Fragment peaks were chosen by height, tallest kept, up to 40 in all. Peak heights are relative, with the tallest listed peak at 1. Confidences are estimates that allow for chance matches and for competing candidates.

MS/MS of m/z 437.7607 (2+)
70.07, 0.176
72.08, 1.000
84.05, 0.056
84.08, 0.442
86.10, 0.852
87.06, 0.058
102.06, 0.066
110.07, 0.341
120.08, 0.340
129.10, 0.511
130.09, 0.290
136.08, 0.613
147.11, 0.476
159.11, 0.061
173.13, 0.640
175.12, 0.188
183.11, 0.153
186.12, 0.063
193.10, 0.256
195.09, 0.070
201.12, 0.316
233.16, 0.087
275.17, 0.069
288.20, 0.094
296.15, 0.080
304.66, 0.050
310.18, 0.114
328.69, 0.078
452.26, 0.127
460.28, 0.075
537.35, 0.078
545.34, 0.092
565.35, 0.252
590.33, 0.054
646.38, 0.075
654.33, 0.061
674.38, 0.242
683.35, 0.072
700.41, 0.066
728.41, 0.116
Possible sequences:
1. (pyro)-QRAILYK, 0.90
PTMs: cyclisation to pyroglutamate on the N-terminus
Theoretical neutral mass: 873.5072 Da
Mass error: -0.4 ppm
Share of listed intensity explained: 45%
Cleavages seen: 3 of 6
From protein: Large ribosomal subunit protein eL8 (RPL7A, P62424)
Protein positions: 66-72
Precursor neutral mass: 873.507 Da
Stretches of unproven order: Q1-I4
Marked peaks: 147.11: y1 +K, 310.18: y2 +Y, 452.26: b4, 565.35: b5 +L, 728.41: b6 +Y, 129.10: y1-H2O, 130.09: y1-NH3, 84.05: a1, 537.35: a5, 700.41: a6, 84.08: K-NH3 immonium, 86.10: L/I immonium, 136.08: Y immonium

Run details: The sample analysed here came from Homo sapiens. Conditions of this sample: strain: HEK293; material: cell lysate; extract: GFP-Trap affinity pull-down. The sample was digested using trypsin. Data were collected with HCD fragmentation on Q Exactive HF-X.